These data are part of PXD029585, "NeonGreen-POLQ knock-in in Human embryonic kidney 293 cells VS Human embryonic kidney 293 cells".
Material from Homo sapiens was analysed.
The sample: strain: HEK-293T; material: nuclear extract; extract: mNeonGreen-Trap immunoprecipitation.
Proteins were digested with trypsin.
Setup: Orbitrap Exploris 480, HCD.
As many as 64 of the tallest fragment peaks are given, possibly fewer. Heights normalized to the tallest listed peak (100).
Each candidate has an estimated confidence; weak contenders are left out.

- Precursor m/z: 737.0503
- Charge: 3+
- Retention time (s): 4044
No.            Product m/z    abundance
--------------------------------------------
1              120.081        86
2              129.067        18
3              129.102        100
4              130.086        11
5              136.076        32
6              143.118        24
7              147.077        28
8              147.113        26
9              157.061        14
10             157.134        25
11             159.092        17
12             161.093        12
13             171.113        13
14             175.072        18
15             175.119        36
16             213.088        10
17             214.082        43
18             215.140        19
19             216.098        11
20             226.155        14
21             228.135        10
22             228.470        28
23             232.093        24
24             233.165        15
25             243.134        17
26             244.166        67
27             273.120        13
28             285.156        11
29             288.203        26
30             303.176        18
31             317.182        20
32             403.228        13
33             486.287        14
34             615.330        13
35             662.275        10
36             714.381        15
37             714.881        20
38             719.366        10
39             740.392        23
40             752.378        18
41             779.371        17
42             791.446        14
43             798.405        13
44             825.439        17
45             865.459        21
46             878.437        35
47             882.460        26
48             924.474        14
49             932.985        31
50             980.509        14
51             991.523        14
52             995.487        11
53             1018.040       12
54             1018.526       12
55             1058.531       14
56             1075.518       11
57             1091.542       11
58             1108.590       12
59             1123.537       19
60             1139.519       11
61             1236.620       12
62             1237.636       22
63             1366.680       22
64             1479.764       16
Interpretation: SSGLTNGIIEEKDIHEELPK
Confidence in the match: 99%
Modifications: none
Molecular formula: C95H157N25O35
Theoretical neutral mass: 2208.1274 Da
Precursor mass error: +0.8 ppm
Bond coverage: 14 of 19
Organism: Homo sapiens
Peptide ends: one end was not made by the enzyme
Peak labels:
- y1-H2O, 129.102
- y1-NH3, 130.086
- a2, 147.077
- y1, 147.113
- b2-H2O, 157.061
- b2, 175.072
- b3-H2O, 214.082
- y2-H2O, 226.155
- b3, 232.093
- y2, 244.166
- int TNG, 273.120
- int NGI, 285.156
- y4, 486.287
- y5, 615.330
- y12^2, 740.392
- y14^2, 825.439
- y15^2, 882.460
- y16-NH3^2, 924.474
- y16^2, 932.985
- y8, 980.509
- y18^2, 1018.040
- y9, 1108.590
- y10, 1237.636
- y11, 1366.680
- y12, 1479.764